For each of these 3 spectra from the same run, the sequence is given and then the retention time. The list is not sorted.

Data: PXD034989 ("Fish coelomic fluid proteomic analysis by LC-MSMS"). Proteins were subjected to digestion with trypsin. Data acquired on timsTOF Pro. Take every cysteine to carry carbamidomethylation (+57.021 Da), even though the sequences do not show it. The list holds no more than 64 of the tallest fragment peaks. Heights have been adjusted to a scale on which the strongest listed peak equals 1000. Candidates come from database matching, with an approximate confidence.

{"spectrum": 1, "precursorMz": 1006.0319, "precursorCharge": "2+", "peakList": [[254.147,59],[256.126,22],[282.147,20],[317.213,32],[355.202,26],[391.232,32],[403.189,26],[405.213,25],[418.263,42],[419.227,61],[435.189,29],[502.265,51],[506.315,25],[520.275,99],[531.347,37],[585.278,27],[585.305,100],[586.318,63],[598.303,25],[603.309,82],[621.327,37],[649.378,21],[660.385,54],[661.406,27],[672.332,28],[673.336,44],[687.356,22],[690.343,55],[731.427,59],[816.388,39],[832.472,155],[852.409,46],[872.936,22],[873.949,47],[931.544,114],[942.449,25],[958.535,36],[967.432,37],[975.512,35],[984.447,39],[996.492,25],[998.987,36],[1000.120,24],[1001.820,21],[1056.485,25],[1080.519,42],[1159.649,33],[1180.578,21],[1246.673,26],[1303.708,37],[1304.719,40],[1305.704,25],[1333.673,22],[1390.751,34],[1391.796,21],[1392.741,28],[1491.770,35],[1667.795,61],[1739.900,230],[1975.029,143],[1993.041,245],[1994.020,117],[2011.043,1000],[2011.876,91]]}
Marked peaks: 317.21: y3 +GIK, 418.26: y4 +T, 531.35: y5 +L, 660.39: y6 +E, 731.43: y7 +A, 832.47: y8 +T, 931.54: y9 +V, 1159.65: y11 +DI, 1246.67: y12 +S, 1303.71: y13 +G, 1390.75: y14 +S, 1491.77: y15 +T, 1739.90: y17 +FT, 419.23: b4, 520.28: b5 +T, 621.33: b6 +T, 852.41: b9 +SGS, 967.43: b10 +D, 1080.52: b11 +I, 687.36: y14-NH3^2, 254.15: b3-H2O, 502.27: b5-H2O, 603.31: b6-H2O, 690.34: b7-H2O, 1333.67: b14-H2O, 391.23: a4, 2011.04: prec, 1304.72: y13 isotope
Candidates, best first: {"ATVFTTSGSDIVTAELTGIK": "secure, 99%"}
tR = 80.9 min

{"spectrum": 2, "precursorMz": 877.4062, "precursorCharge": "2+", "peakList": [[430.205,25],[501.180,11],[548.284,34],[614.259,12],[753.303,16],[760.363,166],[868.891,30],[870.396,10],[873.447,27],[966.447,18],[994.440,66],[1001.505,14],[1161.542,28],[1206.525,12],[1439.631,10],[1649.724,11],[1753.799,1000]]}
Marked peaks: 548.28: y5, 760.36: y7 +PD, 873.45: y8 +I, 1001.51: y9 +Q, 1161.54: y10 +C, 1439.63: y12 +DY, 430.21: b3 +KWD, 753.30: b5 +YC, 994.44: b7 +QI, 1206.53: b9 +PD, 966.45: a7, 868.89: prec-NH3^2, 1753.80: prec, 614.26: internal PDCAGL
Candidates, best first: {"KWDYCQIPDCAGLK": "secure, 99%"}
tR = 52.8 min

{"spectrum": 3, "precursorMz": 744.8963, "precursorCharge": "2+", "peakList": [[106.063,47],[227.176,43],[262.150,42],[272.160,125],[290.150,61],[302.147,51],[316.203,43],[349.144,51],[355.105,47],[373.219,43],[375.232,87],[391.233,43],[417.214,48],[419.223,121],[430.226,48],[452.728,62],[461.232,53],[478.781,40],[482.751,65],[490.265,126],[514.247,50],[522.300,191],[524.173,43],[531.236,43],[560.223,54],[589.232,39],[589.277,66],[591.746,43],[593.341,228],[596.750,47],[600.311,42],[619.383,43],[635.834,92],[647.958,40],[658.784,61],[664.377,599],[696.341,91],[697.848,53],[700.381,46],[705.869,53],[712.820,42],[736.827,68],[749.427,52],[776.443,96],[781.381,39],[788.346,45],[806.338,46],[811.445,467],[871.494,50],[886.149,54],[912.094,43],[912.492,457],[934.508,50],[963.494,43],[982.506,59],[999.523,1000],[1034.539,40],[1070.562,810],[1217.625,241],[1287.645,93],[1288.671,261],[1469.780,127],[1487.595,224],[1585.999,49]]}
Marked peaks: 262.15: y2 +SR, 375.23: y3 +L, 522.30: y4 +F, 593.34: y5 +A, 664.38: y6 +A, 811.45: y7 +F, 912.49: y8 +T, 999.52: y9 +S, 1070.56: y10 +A, 1217.63: y11 +F, 1288.67: y12 +A, 272.16: b3 +TVA, 490.27: b5 +FA, 982.51: y9-NH3, 600.31: y11-H2O^2, 635.83: y12-H2O^2, 290.15: internal AFA
Candidates, best first: {"TVAFASTFAAFLSR": "secure, 99%"}
tR = 90.1 min